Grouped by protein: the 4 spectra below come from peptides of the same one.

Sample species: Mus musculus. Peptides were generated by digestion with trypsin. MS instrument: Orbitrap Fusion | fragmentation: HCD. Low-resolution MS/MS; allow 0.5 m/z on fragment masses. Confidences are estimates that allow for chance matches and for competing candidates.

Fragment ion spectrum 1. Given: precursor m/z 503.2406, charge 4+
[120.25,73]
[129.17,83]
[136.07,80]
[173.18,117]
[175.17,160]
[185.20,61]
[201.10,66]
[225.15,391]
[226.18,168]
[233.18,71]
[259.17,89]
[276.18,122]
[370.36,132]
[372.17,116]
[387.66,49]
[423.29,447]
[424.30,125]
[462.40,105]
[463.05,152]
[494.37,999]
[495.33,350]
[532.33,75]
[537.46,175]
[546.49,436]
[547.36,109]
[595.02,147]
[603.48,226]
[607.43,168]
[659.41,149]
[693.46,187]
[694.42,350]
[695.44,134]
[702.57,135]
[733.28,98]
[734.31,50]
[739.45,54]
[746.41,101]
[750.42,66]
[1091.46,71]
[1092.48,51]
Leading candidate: SHFECEKETPQSLAFTR
Estimated confidence: almost certain, 99%
Fragment matches:
175.17  y1
276.18  y2
423.29  y3
494.37  y4
607.43  y5
694.42  y6
225.15  b2
372.17  b3
733.28  b6
1091.46  b9
546.49  b9 2+
595.02  b10 2+
702.57  b12 2+
259.17  y2-NH3
746.41  y13-H2O 2+
537.46  b9-H2O 2+
693.46  b12-H2O 2+
120.25  imm(F)
424.30  y3 iso1
495.33  y4 iso1
695.44  y6 iso1
734.31  b6 iso1
1092.48  b9 iso1

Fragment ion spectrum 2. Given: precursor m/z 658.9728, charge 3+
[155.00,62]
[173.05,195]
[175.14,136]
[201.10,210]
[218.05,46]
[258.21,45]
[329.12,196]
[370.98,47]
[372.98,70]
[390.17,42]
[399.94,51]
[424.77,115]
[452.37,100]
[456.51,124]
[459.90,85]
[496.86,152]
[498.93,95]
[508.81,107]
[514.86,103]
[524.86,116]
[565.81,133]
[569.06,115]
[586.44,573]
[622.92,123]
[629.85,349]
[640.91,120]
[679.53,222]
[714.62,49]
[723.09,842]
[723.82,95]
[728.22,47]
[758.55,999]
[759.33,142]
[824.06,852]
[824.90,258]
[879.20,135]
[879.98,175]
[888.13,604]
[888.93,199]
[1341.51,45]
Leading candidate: AEQMASVQNAQRENAGDR
Estimated confidence: almost certain, 99%
Fragment matches:
175.14  y1
508.81  y9 2+
565.81  y10 2+
629.85  y11 2+
679.53  y12 2+
723.09  y13 2+
758.55  y14 2+
824.06  y15 2+
888.13  y16 2+
201.10  b2
329.12  b3
879.20  y16-H2O 2+
586.44  y16-H2O 3+
173.05  a2

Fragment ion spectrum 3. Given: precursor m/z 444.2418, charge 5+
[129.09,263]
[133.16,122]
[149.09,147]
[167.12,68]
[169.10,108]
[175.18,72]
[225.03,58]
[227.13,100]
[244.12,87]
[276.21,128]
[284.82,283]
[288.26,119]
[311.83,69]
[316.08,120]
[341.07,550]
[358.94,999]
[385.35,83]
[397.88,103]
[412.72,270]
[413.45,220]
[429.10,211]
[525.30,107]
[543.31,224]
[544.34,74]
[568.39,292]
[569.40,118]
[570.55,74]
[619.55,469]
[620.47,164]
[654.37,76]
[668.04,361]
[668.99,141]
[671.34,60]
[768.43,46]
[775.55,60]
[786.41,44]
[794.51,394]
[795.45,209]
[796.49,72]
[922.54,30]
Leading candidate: DQLRDASPPPAFKPEPPKAR
Estimated confidence: almost certain, 99%
Fragment matches:
175.18  y1
568.39  y5
284.82  y5 2+
794.51  y7
397.88  y7 2+
619.55  y11 2+
413.45  y11 3+
668.04  y12 2+
244.12  b2
786.41  b7
227.13  b2-NH3
768.43  b7-H2O
671.34  a6
569.40  y5 iso1

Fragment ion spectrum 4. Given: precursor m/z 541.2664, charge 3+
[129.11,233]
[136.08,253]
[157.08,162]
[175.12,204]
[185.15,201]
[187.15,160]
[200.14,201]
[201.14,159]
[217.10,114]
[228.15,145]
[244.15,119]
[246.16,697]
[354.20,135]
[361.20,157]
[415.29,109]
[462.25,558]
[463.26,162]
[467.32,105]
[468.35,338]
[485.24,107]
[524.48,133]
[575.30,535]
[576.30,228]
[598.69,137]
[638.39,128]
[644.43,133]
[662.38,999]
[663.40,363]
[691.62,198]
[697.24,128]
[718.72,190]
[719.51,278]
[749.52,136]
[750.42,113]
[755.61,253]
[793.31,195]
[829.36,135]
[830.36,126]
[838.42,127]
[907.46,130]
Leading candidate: INGTVTENMSLTDAR
Estimated confidence: almost certain, 99%
Fragment matches:
175.12  y1
246.16  y2
361.20  y3
462.25  y4
575.30  y5
662.38  y6
793.31  y7
907.46  y8
228.15  b2
485.24  b5
829.36  b8
415.29  b8 2+
524.48  b10 2+
157.08  y1-H2O
467.32  b5-H2O
468.35  b5-NH3
200.14  a2
463.26  y4 iso1
576.30  y5 iso1
663.40  y6 iso1

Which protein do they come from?
Tight junction protein 2 (Tjp2, Q9Z0U1).

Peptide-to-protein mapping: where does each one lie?
INGTVTENMSLTDAR (333-347), SHFECEKETPQSLAFTR (591-607), AEQMASVQNAQRENAGDR (645-662), DQLRDASPPPAFKPEPPKAR (962-981).

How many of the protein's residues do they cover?
A total of 70 of 1167 residues (6%).